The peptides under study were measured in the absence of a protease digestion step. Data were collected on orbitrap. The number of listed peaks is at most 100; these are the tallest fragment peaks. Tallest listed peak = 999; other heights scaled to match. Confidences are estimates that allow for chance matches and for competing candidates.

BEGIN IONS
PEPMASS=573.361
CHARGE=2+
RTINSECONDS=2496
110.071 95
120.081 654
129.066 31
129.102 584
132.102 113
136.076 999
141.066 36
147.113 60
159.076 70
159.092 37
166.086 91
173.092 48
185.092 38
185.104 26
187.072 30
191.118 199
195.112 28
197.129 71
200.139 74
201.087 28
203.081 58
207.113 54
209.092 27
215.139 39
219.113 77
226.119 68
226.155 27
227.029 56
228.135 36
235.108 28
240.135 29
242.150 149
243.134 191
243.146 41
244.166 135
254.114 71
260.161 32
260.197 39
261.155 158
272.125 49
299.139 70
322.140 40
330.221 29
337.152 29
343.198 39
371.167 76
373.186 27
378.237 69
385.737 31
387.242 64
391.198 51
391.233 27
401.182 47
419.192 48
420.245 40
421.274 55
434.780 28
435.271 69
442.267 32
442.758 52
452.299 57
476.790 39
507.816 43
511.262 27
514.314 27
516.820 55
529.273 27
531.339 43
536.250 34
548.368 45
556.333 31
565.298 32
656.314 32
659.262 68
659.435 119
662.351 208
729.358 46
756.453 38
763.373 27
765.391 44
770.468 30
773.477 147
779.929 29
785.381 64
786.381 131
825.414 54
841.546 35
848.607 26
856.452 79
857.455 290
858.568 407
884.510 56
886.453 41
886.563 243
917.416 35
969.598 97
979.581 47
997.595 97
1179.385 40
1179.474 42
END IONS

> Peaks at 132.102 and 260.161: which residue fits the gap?
Gap of 128.059 observed, consistent with residue mass 128.059 for glutamine (Q).

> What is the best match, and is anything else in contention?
{"KRVFKNLQL": "secure"}

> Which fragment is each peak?
132.102 y1; 260.161 y2; 531.339 b4; 659.435 b5; 330.221 b5^2; 773.477 b6; 387.242 b6^2; 886.563 b7; 507.816 b8^2; 242.150 y2-18; 243.134 y2-17; 514.314 b4-17; 756.453 b6-17; 378.237 b6-18^2; 434.780 b7-18^2; 435.271 b7-17^2; 997.595 b8-17; 858.568 a7; 120.081 Imm-F
Probable second peptide in the scan: SAYYPSSFPK [z=2] - 147.113 y1; 159.076 b2; 244.166 y2; 322.140 b3; 391.233 y3; 565.298 y5; 662.351 y6; 825.414 y7